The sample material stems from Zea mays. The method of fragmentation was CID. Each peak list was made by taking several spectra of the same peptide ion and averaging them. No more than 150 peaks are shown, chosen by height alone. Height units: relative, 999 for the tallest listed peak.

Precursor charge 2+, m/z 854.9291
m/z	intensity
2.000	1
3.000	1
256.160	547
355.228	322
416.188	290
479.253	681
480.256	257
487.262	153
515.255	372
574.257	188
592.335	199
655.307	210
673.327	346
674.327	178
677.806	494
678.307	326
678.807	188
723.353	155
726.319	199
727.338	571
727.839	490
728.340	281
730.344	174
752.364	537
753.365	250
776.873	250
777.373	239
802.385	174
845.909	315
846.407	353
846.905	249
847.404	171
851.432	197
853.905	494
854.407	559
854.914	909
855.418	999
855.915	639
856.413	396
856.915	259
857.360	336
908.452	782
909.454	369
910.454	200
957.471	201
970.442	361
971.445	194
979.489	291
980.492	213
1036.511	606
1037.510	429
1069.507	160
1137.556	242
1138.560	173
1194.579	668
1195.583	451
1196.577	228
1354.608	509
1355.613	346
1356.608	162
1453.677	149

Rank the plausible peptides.
GVVVC[Carbamidomethyl]GTGAGVC[Carbamidomethyl]IFANK [99%]

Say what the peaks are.
256.160 b3, 355.228 b4, 416.188 int(VVC[Carbamidomethyl]G), 479.253 y4, 480.256 y4 M+1, 487.262 a5, 515.255 b5, 592.335 y5, 655.307 b7-H2O, 673.327 b7, 674.327 b7 M+1, 677.806 y13 2+, 678.307 y13 2+ M+1, 678.807 y13 2+ M+2, 727.338 y14 2+, 727.839 y14 2+ M+1, 728.340 y14 2+ M+2, 730.344 b8, 752.364 y6, 753.365 y6 M+1, 776.873 y15 2+, 777.373 y15 2+ M+1, 845.909 precursor-H2O 2+, 846.407 precursor-H2O 2+ M+1, 846.905 precursor-H2O 2+ M+2, 847.404 precursor-H2O 2+ M+3, 851.432 y7, 854.914 precursor 2+, 855.418 precursor 2+ M+1, 855.915 precursor 2+ M+2, 856.413 precursor 2+ M+3, 908.452 y8, 909.454 y8 M+1, 910.454 y8 M+2, 957.471 b11, 979.489 y9, 980.492 y9 M+1, 1036.511 y10, 1037.510 y10 M+1, 1137.556 y11, 1138.560 y11 M+1, 1194.579 y12, 1195.583 y12 M+1, 1196.577 y12 M+2, 1354.608 y13, 1355.613 y13 M+1, 1356.608 y13 M+2, 1453.677 y14

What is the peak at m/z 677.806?
Ion y13 2+ is the peak at m/z 677.806: the last 13 residues (CGTGAGVCIFANK), charge 2+.

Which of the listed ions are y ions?
y4, y5, y6, y7, y8, y9, y10, y11, y12, y13, y14 and y15.

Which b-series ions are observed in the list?
b3, b4, b5, b7, b8 and b11.